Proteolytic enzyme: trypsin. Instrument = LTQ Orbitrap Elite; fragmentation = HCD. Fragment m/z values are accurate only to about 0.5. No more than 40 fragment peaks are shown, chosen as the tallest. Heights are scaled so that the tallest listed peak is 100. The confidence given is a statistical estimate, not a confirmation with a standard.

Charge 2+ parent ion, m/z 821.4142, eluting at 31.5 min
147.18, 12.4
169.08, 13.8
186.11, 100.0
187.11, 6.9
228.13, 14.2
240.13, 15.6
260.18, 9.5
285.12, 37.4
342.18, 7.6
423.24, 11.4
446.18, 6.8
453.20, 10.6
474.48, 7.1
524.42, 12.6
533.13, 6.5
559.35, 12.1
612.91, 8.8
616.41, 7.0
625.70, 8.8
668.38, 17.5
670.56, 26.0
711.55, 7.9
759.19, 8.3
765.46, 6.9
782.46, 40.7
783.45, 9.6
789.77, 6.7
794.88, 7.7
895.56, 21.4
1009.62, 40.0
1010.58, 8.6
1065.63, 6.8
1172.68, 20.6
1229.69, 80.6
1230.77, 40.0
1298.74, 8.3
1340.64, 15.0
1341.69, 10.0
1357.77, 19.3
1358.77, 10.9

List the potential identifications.
1. ANVQGYNINGSTYLK: 0.99

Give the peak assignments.
- y_1, 147.18
- b_2-NH3, 169.08
- b_2, 186.11
- y_2, 260.18
- b_3, 285.12
- y_3, 423.24
- b_5-NH3, 453.20
- y_4, 524.42
- b_6-NH3, 616.41
- y_6, 668.38
- y_12-H2O²⁺, 670.56
- y_7-NH3, 765.46
- y_7, 782.46
- y_7 13C, 783.45
- y_8, 895.56
- y_9, 1009.62
- y_9 13C, 1010.58
- y_10, 1172.68
- y_11, 1229.69
- y_11 13C, 1230.77
- y_12-NH3, 1340.64
- y_12-NH3 13C, 1341.69
- y_12, 1357.77
- y_12 13C, 1358.77

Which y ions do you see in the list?
y1, y2, y3, y4, y6, y7, y8, y9, y10, y11 and y12.

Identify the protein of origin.
Copper amine oxidase-like N-terminal domain-containing protein (Ccel_3032, B8I8Z2, Ruminiclostridium cellulolyticum), residues 42 to 56.

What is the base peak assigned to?
The signal at m/z 186.11 corresponds to b_2, namely the first 2 residues (AN), charge 1+.

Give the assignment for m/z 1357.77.
The ion at m/z 1357.77 is y_12, corresponding to the last 12 residues (QGYNINGSTYLK), charge 1+.